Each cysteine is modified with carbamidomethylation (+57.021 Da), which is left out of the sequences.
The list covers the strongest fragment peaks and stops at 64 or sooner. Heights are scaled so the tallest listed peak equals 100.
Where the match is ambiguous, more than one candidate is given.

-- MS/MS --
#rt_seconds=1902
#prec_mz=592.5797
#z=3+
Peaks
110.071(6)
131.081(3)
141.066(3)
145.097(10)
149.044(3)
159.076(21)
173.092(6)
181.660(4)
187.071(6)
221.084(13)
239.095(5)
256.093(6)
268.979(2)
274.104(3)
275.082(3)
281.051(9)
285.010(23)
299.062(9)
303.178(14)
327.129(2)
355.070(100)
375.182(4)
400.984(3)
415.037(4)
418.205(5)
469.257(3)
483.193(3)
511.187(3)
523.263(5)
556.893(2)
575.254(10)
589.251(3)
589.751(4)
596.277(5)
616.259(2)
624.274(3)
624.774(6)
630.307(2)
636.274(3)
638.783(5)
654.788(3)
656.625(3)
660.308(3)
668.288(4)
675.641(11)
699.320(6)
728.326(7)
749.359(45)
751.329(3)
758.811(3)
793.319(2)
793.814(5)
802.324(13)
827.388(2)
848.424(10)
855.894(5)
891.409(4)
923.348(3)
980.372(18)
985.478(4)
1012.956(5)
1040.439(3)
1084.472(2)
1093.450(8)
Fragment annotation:
303.178,y2
418.205,y3
636.274,y4
923.348,y7
980.372,y8
1093.450,y9
758.811,y13++
802.324,y14++
173.092,b2
793.319,y14-H2O++
793.814,y14-NH3++
145.097,a2
110.071,immonium H
Best match: ATSGDNHLGGDDW(diox)DQR
Probability: 0.90
Molecular formula: C70H102N24O31
Matched intensity: 19%
Cleavages seen: 8 of 15
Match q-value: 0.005
Protein: Chaperone protein DnaK (dnaK, P9WMJ9)
Residues: 192-207
Species: Mycobacterium tuberculosis
Measured neutral mass: 1774.717 Da
Residues whose order the peaks leave open: A1-T2, G4-H7, G10-D12, Q15-R16

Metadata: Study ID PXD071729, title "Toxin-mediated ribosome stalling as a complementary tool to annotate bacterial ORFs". Taxonomy: Mycobacterium tuberculosis H37Rv. Digestion enzyme: trypsin. The spectra were recorded on Orbitrap Eclipse.